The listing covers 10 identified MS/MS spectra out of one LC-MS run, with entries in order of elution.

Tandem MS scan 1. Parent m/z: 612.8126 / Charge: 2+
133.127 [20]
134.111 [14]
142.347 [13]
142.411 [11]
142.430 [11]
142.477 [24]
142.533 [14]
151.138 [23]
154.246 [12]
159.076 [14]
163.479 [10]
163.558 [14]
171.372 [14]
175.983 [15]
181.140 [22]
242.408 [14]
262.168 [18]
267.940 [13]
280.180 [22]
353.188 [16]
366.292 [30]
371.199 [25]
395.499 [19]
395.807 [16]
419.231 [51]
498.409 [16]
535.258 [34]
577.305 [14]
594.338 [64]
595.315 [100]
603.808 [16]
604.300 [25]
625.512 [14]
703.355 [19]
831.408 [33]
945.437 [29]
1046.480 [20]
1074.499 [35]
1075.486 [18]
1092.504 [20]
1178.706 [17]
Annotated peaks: y1-H2O (133.13); y1-NH3 (134.11); y1 (151.14); a2 (159.08); y2-H2O (262.17); y2 (280.18); b5 (535.26); parent-H2O 2+ (603.81); parent-NH3 2+ (604.30); b7 (703.36); b8 (831.41); b9 (945.44); b10 (1074.50)
Peptide: GEGER[+6.0201]PAQNEK[+4.0251] (0.98)
Formula: C42[13C]6H75[2H]4N17O20
Precursor error: -2.7 ppm
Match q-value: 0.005
Source protein: Heterogeneous nuclear ribonucleoprotein M (HNRNPM, P52272)
Neutral mass: 1223.611 Da

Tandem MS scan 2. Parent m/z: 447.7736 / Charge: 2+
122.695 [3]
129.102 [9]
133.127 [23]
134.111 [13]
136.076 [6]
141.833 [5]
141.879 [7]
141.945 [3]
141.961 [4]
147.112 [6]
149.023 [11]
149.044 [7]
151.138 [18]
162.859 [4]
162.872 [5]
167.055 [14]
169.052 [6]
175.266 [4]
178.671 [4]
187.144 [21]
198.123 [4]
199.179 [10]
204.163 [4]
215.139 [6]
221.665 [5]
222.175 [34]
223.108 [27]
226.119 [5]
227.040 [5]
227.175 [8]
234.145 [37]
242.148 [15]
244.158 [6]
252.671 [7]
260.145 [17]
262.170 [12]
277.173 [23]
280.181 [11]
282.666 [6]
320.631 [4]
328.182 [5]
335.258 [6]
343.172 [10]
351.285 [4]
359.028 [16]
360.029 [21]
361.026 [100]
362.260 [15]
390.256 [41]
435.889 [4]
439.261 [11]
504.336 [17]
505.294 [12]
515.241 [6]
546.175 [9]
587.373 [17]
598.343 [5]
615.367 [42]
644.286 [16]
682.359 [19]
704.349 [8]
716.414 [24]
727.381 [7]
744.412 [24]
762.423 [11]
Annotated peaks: y1-H2O (133.13); y1-NH3 (134.11); y1 (151.14); b4 2+ (244.16); b2-NH3 (260.15); y2-H2O (262.17); b2 (277.17); y2 (280.18); a3 (362.26); b3 (390.26); parent-NH3 2+ (439.26); y4 (505.29); a5 (587.37); b5-NH3 (598.34); b5 (615.37); a6 (716.41); b6-NH3 (727.38); b6 (744.41)
Peptide: NR[+6.0201]IPQEK[+4.0251] (0.99)
Formula: C31[13C]6H61[2H]4N13O12
Precursor error: -0.2 ppm
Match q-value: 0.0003
Source protein: Nuclear speckle splicing regulatory protein 1 (NSRP1, Q9H0G5)
Neutral mass: 893.533 Da

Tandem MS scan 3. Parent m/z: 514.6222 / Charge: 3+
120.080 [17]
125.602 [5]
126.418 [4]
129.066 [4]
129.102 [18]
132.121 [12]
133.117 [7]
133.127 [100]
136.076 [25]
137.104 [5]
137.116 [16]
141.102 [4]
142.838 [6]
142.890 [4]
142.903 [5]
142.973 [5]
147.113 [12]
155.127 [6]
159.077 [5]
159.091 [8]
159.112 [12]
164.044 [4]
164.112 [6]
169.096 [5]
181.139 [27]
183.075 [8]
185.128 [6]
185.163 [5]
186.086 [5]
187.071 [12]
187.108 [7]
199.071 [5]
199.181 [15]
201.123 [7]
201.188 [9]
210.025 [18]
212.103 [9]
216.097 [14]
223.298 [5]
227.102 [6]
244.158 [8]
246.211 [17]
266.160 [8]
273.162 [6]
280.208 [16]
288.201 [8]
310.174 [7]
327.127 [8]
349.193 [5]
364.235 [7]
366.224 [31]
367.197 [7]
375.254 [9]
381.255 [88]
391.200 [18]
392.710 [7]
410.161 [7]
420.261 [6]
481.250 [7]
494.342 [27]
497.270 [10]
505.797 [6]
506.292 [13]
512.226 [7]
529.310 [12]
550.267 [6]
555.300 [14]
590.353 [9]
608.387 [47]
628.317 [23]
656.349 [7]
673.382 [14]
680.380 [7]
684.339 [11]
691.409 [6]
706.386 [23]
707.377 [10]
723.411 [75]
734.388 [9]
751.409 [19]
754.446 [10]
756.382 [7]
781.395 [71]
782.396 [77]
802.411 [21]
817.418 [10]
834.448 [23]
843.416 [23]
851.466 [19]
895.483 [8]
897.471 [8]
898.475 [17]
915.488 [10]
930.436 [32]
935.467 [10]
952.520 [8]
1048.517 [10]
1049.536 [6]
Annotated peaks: y1-NH3 (164.11); y1 (181.14); b2 (246.21); y2 (280.21); y3-NH3 (364.24); b3 (375.25); y3 (381.26); y4 (494.34); b5 (590.35); y5 (608.39); b6-H2O (673.38); y6-NH3 (706.39); y6 (723.41); b7-NH3 (802.41); y7-NH3 (834.45); y7 (851.47); y8 (952.52); b9 (1048.52)
Peptide: LK[+4.0251]ESQTQDNITVR[+6.0201] (0.99)
Formula: C57[13C]6H106[2H]4N20O24
Precursor error: -0.4 ppm
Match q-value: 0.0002
Source protein: Regulator of nonsense transcripts 1 (UPF1, Q92900)
Neutral mass: 1540.845 Da

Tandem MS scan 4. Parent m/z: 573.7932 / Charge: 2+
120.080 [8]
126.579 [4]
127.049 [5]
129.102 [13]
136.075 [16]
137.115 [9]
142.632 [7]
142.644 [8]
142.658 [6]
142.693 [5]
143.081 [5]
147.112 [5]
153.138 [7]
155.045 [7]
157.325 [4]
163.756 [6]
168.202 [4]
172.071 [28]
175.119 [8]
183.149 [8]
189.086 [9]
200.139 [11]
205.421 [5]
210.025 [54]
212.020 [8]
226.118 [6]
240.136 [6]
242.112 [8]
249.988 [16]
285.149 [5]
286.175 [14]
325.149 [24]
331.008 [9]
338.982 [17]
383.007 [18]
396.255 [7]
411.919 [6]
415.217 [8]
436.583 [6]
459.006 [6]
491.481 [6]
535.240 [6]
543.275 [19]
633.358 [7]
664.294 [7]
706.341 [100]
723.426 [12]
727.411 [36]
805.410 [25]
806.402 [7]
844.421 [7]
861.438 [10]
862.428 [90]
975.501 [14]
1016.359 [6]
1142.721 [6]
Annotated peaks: imm. Y (136.08); b2-NH3 (155.05); b2 (172.07); y2 (286.18); b4-NH3 (325.15); y3 (415.22); y4 (543.28); y5 (706.34); y6 (805.41); y7-H2O (844.42); y7 (862.43)
Peptide: GNLGVYQETR[+10.0083] (0.99)
Formula: C42[13C]6H77N11[15N]4O17
Precursor error: +1.2 ppm
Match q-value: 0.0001
Source protein: CD2 antigen cytoplasmic tail-binding protein 2 (CD2BP2, O95400)
Neutral mass: 1145.572 Da

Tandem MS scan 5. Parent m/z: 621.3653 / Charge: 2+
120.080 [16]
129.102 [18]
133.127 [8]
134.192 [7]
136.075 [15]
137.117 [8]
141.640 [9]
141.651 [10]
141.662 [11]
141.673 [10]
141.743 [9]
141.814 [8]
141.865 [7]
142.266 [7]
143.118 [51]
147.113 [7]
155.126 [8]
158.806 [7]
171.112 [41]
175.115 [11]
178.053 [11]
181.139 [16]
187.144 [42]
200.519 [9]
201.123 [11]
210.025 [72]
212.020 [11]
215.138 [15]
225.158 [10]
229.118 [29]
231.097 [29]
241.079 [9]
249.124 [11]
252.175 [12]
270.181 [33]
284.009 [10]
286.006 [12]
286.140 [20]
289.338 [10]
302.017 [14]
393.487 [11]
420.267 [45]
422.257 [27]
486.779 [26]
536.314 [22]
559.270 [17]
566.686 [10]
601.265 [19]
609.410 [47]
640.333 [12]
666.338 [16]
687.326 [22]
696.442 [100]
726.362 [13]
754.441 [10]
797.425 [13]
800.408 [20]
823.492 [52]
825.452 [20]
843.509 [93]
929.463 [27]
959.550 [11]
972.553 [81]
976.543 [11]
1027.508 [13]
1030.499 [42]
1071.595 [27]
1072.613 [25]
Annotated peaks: imm. F (120.08); a2 (143.12); b2 (171.11); y1 (181.14); int VE-CO (201.12); int VE (229.12); y2 (252.18); b3 (270.18); y4 (420.27); y8 2+ (422.26); y9 2+ (486.78); y10 2+ (536.31); y6 (609.41); y7 (696.44); y8 (843.51); y9 (972.55)
Peptide: GIVEFSGK[+4.0251]PAAR[+6.0201] (0.99)
Formula: C49[13C]6H86[2H]4N16O16
Precursor error: -1.0 ppm
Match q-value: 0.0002
Source protein: Non-POU domain-containing octamer-binding protein (NONO, Q15233)
Neutral mass: 1240.716 Da

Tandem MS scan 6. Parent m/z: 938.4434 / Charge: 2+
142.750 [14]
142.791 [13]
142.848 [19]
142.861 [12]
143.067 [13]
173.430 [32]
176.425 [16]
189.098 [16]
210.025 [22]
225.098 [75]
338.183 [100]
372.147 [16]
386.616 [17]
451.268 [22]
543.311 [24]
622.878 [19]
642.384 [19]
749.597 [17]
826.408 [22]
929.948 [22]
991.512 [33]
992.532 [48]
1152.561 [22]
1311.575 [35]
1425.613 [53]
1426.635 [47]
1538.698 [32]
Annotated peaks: b2 (225.10); b3 (338.18); b4 (451.27); y5 (543.31); y6 (642.38); y14 2+ (826.41); parent-NH3 2+ (929.95); y9 (991.51); y11 (1311.58); y12 (1425.61); y13 (1538.70)
Peptide: SHLLNC[+57.0215]C[+57.0215]PHDVLSGTR[+10.0083] (0.90)
Formula: C70[13C]6H124N22[15N]4O25S2
Precursor error: -1.7 ppm
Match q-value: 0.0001
Source protein: Putative RNA-binding protein Luc7-like 2 (LUC7L2, Q9Y383)
Neutral mass: 1874.872 Da

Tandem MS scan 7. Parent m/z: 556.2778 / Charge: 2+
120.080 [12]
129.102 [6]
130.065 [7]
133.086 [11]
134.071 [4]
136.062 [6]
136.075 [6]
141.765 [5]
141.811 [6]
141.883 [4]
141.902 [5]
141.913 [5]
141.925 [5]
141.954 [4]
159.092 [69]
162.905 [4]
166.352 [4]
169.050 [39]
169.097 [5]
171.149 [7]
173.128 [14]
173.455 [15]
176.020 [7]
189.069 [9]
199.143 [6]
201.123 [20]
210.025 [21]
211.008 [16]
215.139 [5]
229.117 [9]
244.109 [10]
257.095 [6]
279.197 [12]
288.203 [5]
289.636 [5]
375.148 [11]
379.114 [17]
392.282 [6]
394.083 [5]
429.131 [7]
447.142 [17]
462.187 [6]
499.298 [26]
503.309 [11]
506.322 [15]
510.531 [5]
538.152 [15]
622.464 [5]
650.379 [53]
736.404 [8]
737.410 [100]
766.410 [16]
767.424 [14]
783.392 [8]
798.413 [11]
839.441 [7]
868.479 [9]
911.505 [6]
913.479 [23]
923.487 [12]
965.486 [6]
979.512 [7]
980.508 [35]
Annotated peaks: imm. W (159.09); b2 (189.07); y3 (279.20); b3 (375.15); y4 (392.28); y6 (506.32); y8 (650.38); y9 (737.41); y10 (923.49); y11 (980.51)
Peptide: MGWSGSGGLGAK[+4.0251] (0.99)
Formula: C47H70[2H]4N14O15S
Precursor error: -1.7 ppm
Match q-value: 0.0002
Source protein: Calcium homeostasis endoplasmic reticulum protein (CHERP, Q8IWX8)
Neutral mass: 1110.541 Da

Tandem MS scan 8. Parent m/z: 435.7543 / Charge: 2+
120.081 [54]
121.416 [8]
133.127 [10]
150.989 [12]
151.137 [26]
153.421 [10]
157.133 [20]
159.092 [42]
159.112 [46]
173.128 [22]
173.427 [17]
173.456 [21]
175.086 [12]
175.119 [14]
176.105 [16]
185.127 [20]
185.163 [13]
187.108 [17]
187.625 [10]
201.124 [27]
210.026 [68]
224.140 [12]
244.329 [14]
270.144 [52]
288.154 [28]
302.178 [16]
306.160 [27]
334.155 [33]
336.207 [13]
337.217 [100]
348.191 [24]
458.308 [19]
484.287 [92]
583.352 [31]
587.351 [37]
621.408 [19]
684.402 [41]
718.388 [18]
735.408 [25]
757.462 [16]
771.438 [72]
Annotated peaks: imm. F (120.08); y1-H2O (133.13); y1 (151.14); imm. W (159.09); a2 (159.11); int TV-CO (173.13); b2 (187.11); int TV (201.12); b3-H2O (270.14); b3 (288.15); int FW-CO (306.16); int FW (334.16); y2 (337.22); int TVF (348.19); y3 (484.29); y4 (583.35); y5 (684.40); y6 (771.44)
Peptide: VSTVFWK[+4.0251] (0.99)
Formula: C43H59[2H]4N9O10
Precursor error: -1.0 ppm
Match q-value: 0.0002
Source protein: Eukaryotic translation initiation factor 3 subunit A (EIF3A, Q14152)
Neutral mass: 869.494 Da

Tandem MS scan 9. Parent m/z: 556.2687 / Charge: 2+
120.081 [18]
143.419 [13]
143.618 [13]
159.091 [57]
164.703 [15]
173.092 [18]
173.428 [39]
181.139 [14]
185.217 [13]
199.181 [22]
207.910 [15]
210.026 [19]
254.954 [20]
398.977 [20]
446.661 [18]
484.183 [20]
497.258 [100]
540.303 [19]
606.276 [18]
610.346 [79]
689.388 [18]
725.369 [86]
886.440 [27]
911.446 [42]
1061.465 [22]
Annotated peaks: imm. W (159.09); a2 (173.09); y1 (181.14); b4-H2O (484.18); y4 (497.26); y5 (610.35); y6 (725.37); y7 (911.45)
Peptide: EAWDLGVC[+57.0215]R[+6.0201] (0.99)
Formula: C41[13C]6H72N14O15S
Precursor error: +0.4 ppm
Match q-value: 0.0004
Source protein: E3 ubiquitin-protein ligase TRIM21 (TRIM21, P19474)
Neutral mass: 1110.523 Da

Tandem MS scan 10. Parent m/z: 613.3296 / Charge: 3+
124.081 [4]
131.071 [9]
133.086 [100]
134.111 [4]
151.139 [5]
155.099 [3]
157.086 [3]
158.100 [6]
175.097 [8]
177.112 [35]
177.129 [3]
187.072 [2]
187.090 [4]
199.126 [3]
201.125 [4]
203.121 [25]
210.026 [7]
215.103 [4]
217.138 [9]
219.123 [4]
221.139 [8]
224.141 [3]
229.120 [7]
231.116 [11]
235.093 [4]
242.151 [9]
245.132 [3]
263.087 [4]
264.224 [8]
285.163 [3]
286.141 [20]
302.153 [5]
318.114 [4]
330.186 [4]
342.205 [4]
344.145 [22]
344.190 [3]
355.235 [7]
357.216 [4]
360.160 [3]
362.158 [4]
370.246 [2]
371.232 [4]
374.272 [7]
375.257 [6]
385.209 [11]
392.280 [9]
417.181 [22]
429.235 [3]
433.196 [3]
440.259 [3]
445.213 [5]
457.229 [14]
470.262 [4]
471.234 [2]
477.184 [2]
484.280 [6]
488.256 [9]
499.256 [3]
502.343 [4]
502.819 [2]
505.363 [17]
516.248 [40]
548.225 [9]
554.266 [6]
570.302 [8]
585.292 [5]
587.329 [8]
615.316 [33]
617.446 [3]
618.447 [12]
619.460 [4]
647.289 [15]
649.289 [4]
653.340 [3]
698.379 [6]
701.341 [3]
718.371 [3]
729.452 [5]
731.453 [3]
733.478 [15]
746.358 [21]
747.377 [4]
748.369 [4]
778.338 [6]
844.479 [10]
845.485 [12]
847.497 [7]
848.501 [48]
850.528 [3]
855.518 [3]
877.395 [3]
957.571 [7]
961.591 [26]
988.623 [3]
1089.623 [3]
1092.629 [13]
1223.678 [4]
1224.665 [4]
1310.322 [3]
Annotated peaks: y1-NH3 (134.11); y1 (151.14); a2 (203.12); b2 (231.12); y2 (264.22); int VDA (286.14); int AVM (302.15); b3 (330.19); int DLL (342.21); int LDD (344.15); int LLQ (355.24); int MLD (360.16); int VMM (362.16); y3-H2O (374.27); y3-NH3 (375.26); int VVDA (385.21); y3 (392.28); int DAVM (417.18); int AVMM (433.20); b4 (445.21); int LDDL (457.23); int DLLQ (470.26); a5 (488.26); y4 (505.36); b5 (516.25); b6 (615.32); y5 (618.45); y6 (733.48); b7 (746.36); y7 (848.50); b8 (877.40); y8 (961.59); y9 (1092.63); y10 (1223.68)
Peptide: MVVDAVMMLDDLLQLK[+4.0251] (0.99)
Formula: C80H136[2H]4N18O24S3
Precursor error: -1.7 ppm
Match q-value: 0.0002
Source protein: T-complex protein 1 subunit eta (CCT7, Q99832)
Neutral mass: 1836.967 Da

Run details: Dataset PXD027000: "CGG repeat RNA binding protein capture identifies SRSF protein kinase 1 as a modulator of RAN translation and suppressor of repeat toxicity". Sample species: Homo sapiens. The sample: strain: HEK293T; material: cells; extract: FLAG pull-down of PP7-tagged RNA. The digesting enzyme was trypsin. Mass spectrometer Orbitrap Fusion, fragmentation HCD.